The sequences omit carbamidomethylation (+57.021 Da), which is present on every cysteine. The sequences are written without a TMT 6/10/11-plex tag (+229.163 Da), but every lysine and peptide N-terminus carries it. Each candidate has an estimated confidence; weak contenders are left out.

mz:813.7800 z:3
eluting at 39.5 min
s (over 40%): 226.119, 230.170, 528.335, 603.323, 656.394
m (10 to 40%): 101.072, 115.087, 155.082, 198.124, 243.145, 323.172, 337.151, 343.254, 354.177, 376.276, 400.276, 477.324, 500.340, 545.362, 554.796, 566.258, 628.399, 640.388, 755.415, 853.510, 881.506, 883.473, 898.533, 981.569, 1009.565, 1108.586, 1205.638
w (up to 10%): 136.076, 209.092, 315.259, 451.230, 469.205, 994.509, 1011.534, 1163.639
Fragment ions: imm. Q (101.07) | imm. Y (136.08) | int. PG (155.08) | int. QP-CO (198.12) | int. QP (226.12) | intact tag (230.17) | a_1 (315.26) | int. PPQ (323.17) | b_1 (343.25) | int. QQP (354.18) | y_1 (376.28) | b_2 (400.28) | int. PQQP (451.23) | int. PQQD (469.21) | y_2 (477.32) | a_3 (500.34) | b_3 (528.34) | y_7++ (554.80) | int. PPQQD (566.26) | y_8++ (603.32) | a_4 (628.40) | y_3 (640.39) | b_4 (656.39) | y_4 (755.42) | a_6 (853.51) | b_6 (881.51) | y_5 (883.47) | a_7 (981.57) | y_6-NH3 (994.51) | b_7 (1009.57) | y_6 (1011.53) | y_7 (1108.59) | b_9 (1163.64) | y_8 (1205.64)
Candidates:
  IGQQPQQPGAPPQQDYTK	0.90
Calculated mass: 2438.2960 Da; Mass error: +9.1 ppm; Explained intensity: 91%; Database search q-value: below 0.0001; Taxon: Mus musculus; Observed mass: 2438.318 Da; Order not shown by the fragments: P5-Q6, P8-G9

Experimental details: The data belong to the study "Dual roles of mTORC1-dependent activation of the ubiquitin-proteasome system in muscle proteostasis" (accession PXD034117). Organism(s): Mus musculus. Recorded for this sample: material: skeletal muscle. Enzymatic digestion was performed using trypsin. Instrument | Q Exactive HF.